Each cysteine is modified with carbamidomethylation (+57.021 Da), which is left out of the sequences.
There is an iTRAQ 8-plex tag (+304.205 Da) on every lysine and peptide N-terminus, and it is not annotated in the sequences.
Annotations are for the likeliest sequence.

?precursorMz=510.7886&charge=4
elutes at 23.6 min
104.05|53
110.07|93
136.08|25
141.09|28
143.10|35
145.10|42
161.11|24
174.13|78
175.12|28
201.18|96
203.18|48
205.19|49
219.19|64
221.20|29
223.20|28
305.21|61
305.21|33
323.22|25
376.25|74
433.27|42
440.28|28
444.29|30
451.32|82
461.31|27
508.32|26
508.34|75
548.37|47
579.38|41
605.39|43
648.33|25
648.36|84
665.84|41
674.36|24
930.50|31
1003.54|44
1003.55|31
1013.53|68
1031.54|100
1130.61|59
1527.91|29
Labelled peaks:
451.32 → y1
508.34 → y2
579.38 → y3
461.31 → b1
930.50 → b6
1031.54 → b7
1130.61 → b8
1013.53 → b7-H2O
665.84 → b10-H2O²⁺
1003.55 → a7
104.05 → imm. M
305.21 → intact tag
Leading candidate: RPGEEGTVMSLAGK
Match confidence: 99%
Modified residues: only the fixed ones; Molecular formula: C73[13C]14H150N24[15N]2O27S; Observed mass: 2039.125 Da

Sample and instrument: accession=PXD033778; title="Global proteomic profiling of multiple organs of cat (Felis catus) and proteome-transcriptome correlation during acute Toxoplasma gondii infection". The specimen is from Felis catus. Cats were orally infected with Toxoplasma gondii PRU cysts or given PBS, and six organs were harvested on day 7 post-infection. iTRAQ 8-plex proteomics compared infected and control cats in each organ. The sample: time: 7 days post-infection. Protein digestion was performed with trypsin. The data come from TripleTOF 5600.